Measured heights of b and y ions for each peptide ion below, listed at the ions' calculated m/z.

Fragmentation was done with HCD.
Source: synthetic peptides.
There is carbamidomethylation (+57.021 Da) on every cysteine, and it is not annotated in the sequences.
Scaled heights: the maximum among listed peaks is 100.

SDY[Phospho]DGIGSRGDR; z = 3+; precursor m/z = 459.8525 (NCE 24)
(175.119) 5 "y1"
(203.066) 14 "b2"
(324.165) 15 "y6++"
(380.707) 3 "y7++"
(409.217) 34 "y8++"
(446.096) 5 "b3"
(466.731) 32 "y9++"
(561.123) 3 "b4"
(588.246) 100 "y10++"
(618.144) 1 "b5"
(645.759) 49 "y11++"

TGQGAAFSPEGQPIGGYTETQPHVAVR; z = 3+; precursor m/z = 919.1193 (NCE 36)
(159.076) 9 "b2"
(175.119) 17 "y1"
(274.187) 4 "y2"
(287.135) 16 "b3"
(291.180) 3 "y5++"
(339.706) 7 "y6++"
(344.156) 6 "b4"
(345.224) 33 "y3"
(415.194) 3 "b5"
(444.293) 16 "y4"
(486.231) 3 "b6"
(581.352) 11 "y5"
(633.299) 6 "b7"
(678.405) 100 "y6"
(707.857) 6 "y13++"
(720.331) 8 "b8"
(806.463) 17 "y7"
(812.926) 23 "y15++"
(905.466) 3 "y17++"
(907.511) 39 "y8"
(1018.513) 9 "y19++"
(1036.553) 27 "y9"
(1131.506) 8 "b12"
(1137.601) 42 "y10"
(1300.664) 13 "y11"
(1357.686) 23 "y12"
(1414.707) 82 "y13"
(1527.791) 12 "y14"
(1624.844) 77 "y15"
(1809.924) 3 "y17"

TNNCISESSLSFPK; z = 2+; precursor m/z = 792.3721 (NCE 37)
(147.113) 18 "y1"
(216.098) 53 "b2"
(244.166) 100 "y2"
(330.141) 23 "b3"
(391.234) 29 "y3"
(478.266) 27 "y4"
(490.171) 12 "b4"
(591.350) 7 "y5"
(678.382) 12 "y6"
(765.414) 25 "y7"
(894.457) 14 "y8"
(981.489) 68 "y9"
(1094.573) 22 "y10"
(1254.604) 8 "y11"

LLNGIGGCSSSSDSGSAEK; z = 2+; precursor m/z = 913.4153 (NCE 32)
(147.113) 5 "y1"
(227.175) 15 "b2"
(276.155) 3 "y2"
(341.218) 7 "b3"
(347.193) 5 "y3"
(398.240) 33 "b4"
(434.225) 6 "y4"
(491.246) 11 "y5"
(511.324) 2 "b5"
(578.278) 26 "y6"
(601.236) 2 "y12++"
(658.257) 2 "y14++"
(693.305) 8 "y7"
(743.310) 2 "y16++"
(780.337) 11 "y8"
(785.397) 2 "b8"
(800.331) 3 "y17++"
(867.369) 17 "y9"
(954.401) 15 "y10"
(1041.433) 29 "y11"
(1201.464) 13 "y12"
(1258.485) 24 "y13"
(1315.507) 100 "y14"
(1428.591) 9 "y15"
(1485.612) 13 "y16"
(1599.655) 5 "y17"

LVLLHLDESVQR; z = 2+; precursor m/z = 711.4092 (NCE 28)
(175.119) 9 "y1"
(213.160) 57 "b2"
(303.178) 4 "y2"
(326.244) 66 "b3"
(402.246) 2 "y3"
(439.328) 9 "b4"
(489.278) 12 "y4"
(492.249) 100 "y8++"
(548.791) 48 "y9++"
(576.387) 25 "b5"
(605.333) 78 "y10++"
(618.321) 21 "y5"
(654.867) 18 "y11++"
(689.471) 14 "b6"
(733.348) 48 "y6"
(804.498) 5 "b7"
(846.432) 69 "y7"
(933.540) 4 "b8"
(983.490) 87 "y8"
(1020.572) 2 "b9"
(1096.575) 26 "y9"
(1209.659) 16 "y10"
(1247.699) 2 "b11"

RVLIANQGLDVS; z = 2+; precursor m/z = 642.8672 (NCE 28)
(106.050) 2 "y1"
(205.118) 21 "y2"
(256.177) 6 "b2"
(320.145) 3 "y3"
(334.216) 5 "b6++"
(369.261) 20 "b3"
(398.245) 13 "b7++"
(426.756) 50 "b8++"
(433.229) 1 "y4"
(482.345) 55 "b4"
(540.812) 47 "b10++"
(553.382) 31 "b5"
(590.346) 3 "b11++"
(618.309) 2 "y6"
(667.425) 24 "b6"
(732.352) 2 "y7"
(795.484) 26 "b7"
(803.389) 1 "y8"
(852.505) 32 "b8"
(965.589) 29 "b9"
(1080.616) 100 "b10"
(1179.684) 1 "b11"

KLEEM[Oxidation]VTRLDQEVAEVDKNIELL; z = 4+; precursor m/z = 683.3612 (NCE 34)
(132.102) 100 "y1"
(242.186) 8 "b2"
(245.186) 66 "y2"
(371.229) 7 "b3"
(496.917) 3 "b12+++"
(500.271) 4 "b4"
(502.266) 4 "b8++"
(616.321) 24 "b10++"
(647.307) 3 "b5"
(680.350) 21 "b11++"
(744.872) 89 "b12++"
(746.375) 14 "b6"
(748.711) 24 "b19+++"
(786.405) 17 "b20+++"
(787.405) 5 "y20+++"
(794.406) 46 "b13++"
(829.420) 13 "b21+++"
(829.925) 36 "b14++"
(830.419) 34 "y21+++"
(844.477) 8 "y7"
(867.114) 4 "b22+++"
(894.446) 38 "b15++"
(943.546) 7 "y8"
(943.980) 18 "b16++"
(1001.494) 24 "b17++"
(1065.541) 8 "b18++"
(1122.562) 5 "b19++"
(1231.635) 4 "b10"

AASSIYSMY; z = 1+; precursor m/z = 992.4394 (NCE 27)
(143.081) 25 "b2"
(182.081) 25 "y1"
(230.114) 19 "b3"
(313.122) 92 "y2"
(317.146) 85 "b4"
(430.230) 100 "b5"
(563.217) 69 "y4"
(593.293) 48 "b6"
(680.325) 27 "b7"
(811.365) 40 "b8"

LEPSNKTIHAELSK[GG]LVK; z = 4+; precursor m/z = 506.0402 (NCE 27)
(147.113) 4 "y1"
(243.134) 17 "b2"
(246.181) 2 "y2"
(359.265) 1 "y3"
(427.219) 1 "b4"
(501.303) 1 "y8++"
(546.296) 3 "b10++"
(561.325) 2 "y14+++"
(569.833) 3 "y9++"
(593.676) 100 "y15+++"
(601.403) 2 "y4"
(610.817) 1 "b11++"
(636.690) 4 "y16+++"
(667.359) 1 "b12++"
(676.898) 1 "y11++"
(688.435) 2 "y5"
(710.875) 2 "b13++"
(740.946) 1 "y12++"
(797.967) 3 "y13++"
(801.519) 3 "y6"
(841.483) 5 "y14++"
(930.562) 2 "y7"
(1001.599) 3 "y8"

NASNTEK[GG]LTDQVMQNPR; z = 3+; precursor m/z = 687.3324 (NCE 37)
(175.119) 13 "y1"
(186.087) 31 "b2"
(272.172) 35 "y2"
(386.215) 31 "y3"
(488.210) 4 "b5"
(514.273) 39 "y4"
(645.314) 100 "y5"
(744.382) 48 "y6"
(872.441) 46 "y7"
(987.468) 33 "y8"
(1088.515) 51 "y9"
(1201.599) 30 "y10"
(1443.737) 6 "y11"